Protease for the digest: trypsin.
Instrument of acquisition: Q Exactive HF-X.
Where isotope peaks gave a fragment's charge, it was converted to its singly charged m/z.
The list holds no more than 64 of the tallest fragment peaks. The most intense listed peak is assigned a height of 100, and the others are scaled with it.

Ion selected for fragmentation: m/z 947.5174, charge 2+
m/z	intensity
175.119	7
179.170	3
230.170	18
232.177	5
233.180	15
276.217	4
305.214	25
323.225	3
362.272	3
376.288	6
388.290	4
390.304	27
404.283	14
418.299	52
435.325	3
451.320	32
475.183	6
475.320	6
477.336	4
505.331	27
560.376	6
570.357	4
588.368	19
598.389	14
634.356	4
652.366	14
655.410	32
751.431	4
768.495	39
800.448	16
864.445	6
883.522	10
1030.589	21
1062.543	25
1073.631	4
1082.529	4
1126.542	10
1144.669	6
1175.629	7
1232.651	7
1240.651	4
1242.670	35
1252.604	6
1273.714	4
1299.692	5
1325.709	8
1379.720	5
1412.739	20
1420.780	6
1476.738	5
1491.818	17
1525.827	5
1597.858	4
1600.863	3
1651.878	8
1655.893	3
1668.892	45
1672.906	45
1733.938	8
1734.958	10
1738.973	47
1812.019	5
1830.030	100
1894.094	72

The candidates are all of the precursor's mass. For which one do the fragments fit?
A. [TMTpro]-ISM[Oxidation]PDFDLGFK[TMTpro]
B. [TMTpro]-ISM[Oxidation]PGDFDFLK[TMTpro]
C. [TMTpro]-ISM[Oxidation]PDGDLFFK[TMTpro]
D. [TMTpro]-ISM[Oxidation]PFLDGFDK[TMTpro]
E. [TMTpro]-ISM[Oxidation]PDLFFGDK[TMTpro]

Option A: [TMTpro]-ISM[Oxidation]PDFDLGFK[TMTpro]. b and y ions matched to peaks: 13 for A, 6 for B, 9 for C, 6 for D and 8 for E.

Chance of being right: 0.99
Matched peaks:
  305.214 cleaved tag
  390.304 a(1)
  418.299 b(1)
  451.320 y(1)
  475.183 internal PDFD
  477.336 a(2)
  505.331 b(2)
  588.368 b(3)-CH4SO
  598.389 y(2)
  634.356 b(3)-H2O
  652.366 b(3)
  655.410 y(3)
  768.495 y(4)
  800.448 b(5)-CH4SO
  864.445 b(5)
  883.522 y(5)
  1030.589 y(6)
  1062.543 b(7)-CH4SO
  1126.542 b(7)
  1175.629 b(8)-CH4SO
  1232.651 b(9)-CH4SO
  1242.670 y(8)
  1325.709 y(9)-CH4SO
  1379.720 b(10)-CH4SO
  1412.739 y(10)-CH4SO
  1476.738 y(10)